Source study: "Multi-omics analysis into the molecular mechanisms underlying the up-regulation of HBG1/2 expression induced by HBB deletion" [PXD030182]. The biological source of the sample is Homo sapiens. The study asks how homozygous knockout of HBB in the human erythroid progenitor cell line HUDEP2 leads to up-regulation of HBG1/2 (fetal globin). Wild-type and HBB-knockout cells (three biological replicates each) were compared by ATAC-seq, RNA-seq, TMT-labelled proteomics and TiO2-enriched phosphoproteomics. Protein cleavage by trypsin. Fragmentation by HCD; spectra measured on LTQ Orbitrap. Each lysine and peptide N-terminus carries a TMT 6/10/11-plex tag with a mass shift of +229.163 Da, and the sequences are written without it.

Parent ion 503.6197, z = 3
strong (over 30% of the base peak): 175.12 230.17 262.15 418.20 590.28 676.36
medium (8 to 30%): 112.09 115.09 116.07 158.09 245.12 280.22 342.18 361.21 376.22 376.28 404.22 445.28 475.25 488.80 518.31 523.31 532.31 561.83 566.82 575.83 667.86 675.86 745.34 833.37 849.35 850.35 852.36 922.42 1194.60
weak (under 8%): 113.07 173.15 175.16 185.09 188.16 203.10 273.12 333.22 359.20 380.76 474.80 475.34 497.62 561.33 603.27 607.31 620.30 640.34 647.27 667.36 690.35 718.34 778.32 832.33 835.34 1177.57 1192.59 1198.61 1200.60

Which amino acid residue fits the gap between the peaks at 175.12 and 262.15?
Here the gap is 87.03, a match for serine (S) with its residue mass of 87.03.

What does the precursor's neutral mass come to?
1507.837 Da, i.e. (m/z − 1.00728) × 3.

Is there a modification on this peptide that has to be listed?
Nope.

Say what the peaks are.
175.12 → y1
230.17 → tag ion
262.15 → y2
158.09 → y1-NH3
532.31 → b7^2
342.18 → y3-NH3
112.09 → R-NH3 immonium
575.83 → b8^2
488.80 → b6^2
922.42 → y10
566.82 → b8-H2O^2
245.12 → y2-NH3
523.31 → b7-H2O^2
445.28 → b5^2
620.30 → y6
497.62 → precursor-H2O^3
359.20 → y3
603.27 → y6-NH3

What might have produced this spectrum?
KGGSTSSSPSR
Est. probability: 99%